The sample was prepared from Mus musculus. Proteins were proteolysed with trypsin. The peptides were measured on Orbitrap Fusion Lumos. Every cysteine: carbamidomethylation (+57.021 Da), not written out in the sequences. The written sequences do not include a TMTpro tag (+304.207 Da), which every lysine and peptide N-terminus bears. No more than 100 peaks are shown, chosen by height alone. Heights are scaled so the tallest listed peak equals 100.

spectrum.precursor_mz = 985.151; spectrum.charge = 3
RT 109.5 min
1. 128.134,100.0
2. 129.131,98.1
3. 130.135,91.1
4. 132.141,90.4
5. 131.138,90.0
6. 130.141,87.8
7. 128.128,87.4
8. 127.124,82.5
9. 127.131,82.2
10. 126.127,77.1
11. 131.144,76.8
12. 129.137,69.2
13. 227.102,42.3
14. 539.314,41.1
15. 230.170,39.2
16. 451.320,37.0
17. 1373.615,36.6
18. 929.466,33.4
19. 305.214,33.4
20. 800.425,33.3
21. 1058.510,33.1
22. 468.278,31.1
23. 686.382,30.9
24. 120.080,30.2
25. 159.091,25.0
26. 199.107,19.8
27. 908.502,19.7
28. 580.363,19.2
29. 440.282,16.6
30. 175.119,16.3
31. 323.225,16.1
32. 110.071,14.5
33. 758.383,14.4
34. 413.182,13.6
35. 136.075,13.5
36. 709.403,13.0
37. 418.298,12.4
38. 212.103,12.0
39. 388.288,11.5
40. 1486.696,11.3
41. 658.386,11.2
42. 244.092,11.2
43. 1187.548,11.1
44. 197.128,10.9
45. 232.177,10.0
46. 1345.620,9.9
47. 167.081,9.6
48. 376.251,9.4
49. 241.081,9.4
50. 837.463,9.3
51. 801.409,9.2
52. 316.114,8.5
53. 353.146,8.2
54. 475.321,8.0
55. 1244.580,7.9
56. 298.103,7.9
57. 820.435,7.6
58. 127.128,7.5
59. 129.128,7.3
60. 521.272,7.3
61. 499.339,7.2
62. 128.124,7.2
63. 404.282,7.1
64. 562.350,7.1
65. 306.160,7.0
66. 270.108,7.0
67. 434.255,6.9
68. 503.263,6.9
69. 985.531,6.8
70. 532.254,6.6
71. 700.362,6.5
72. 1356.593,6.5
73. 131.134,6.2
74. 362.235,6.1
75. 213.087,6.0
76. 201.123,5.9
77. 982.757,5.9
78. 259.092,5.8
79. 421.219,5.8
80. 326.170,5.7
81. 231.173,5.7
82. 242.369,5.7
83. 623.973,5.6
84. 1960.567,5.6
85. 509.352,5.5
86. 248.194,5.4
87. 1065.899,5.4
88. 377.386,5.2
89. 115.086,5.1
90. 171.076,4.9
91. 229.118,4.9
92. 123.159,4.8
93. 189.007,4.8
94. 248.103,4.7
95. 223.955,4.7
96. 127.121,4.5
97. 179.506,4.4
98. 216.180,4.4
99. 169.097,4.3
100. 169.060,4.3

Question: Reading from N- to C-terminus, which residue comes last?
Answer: Lysine, symbol K.

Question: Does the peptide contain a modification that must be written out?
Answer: None.

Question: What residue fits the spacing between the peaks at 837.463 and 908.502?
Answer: The gap comes to 71.039. The residue that fits is alanine (A), residue mass 71.037.

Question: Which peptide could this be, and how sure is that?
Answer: YAFNEEEGELPEWFAQEEK
Match confidence: 0.99
Not ruled out: -

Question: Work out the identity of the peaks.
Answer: 120.080 [immonium F], 126.127 [reporter], 127.121 [reporter], 127.124 [reporter], 127.128 [reporter], 127.131 [reporter], 128.124 [reporter], 128.128 [reporter], 128.134 [reporter], 129.128 [reporter], 129.131 [reporter], 129.137 [reporter], 130.135 [reporter], 130.141 [reporter], 131.134 [reporter], 131.138 [reporter], 131.144 [reporter], 132.141 [reporter], 136.075 [immonium Y], 159.091 [immonium W], 199.107 [internal PE-CO], 227.102 [internal PE], 241.081 [internal EE-H2O], 244.092 [internal NE], 259.092 [internal EE], 298.103 [internal EEG-H2O], 305.214 [tag ion], 316.114 [internal EEG], 413.182 [internal PEW], 440.282 [a_1], 451.320 [y_1], 468.278 [b_1], 539.314 [b_2], 562.350 [y_2-H2O], 580.363 [y_2], 658.386 [a_3], 686.382 [b_3], 709.403 [y_3], 800.425 [b_4], 820.435 [y_4-NH3], 837.463 [y_4], 908.502 [y_5], 929.466 [b_5], 1058.510 [b_6], 1187.548 [b_7], 1244.580 [b_8], 1345.620 [a_9], 1356.593 [b_9-NH3], 1373.615 [b_9], 1486.696 [b_10]

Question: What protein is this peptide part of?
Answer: pre-rRNA 2'-O-ribose RNA methyltransferase FTSJ3 (Ftsj3, Q9DBE9), residues 683 to 701.